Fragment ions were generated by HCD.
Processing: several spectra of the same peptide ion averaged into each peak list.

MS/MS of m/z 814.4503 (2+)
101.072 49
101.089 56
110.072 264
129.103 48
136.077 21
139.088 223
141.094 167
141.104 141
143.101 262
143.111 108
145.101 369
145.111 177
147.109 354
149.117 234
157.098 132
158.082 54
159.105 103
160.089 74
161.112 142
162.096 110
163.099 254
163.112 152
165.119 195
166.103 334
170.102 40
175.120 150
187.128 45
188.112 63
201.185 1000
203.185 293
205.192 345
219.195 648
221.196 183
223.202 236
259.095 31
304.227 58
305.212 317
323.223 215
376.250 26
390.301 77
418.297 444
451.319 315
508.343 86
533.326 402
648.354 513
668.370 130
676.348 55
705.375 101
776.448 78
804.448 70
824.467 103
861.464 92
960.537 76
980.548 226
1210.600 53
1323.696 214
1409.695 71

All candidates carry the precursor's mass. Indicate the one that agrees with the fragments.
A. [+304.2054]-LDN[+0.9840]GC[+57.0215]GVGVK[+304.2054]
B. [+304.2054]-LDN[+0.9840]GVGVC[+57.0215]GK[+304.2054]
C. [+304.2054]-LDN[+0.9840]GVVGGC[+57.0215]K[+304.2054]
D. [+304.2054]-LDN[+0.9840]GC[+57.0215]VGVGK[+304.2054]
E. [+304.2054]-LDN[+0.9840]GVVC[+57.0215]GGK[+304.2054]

B

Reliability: secure
Peak annotations:
* 305.212 = whole tag
* 390.301 = a1
* 418.297 = b1
* 451.319 = y1
* 508.343 = y2
* 533.326 = b2
* 648.354 = b3
* 668.370 = y3
* 705.375 = b4
* 776.448 = a5
* 804.448 = b5
* 824.467 = y5
* 861.464 = b6
* 960.537 = b7
* 980.548 = y7
* 1210.600 = y9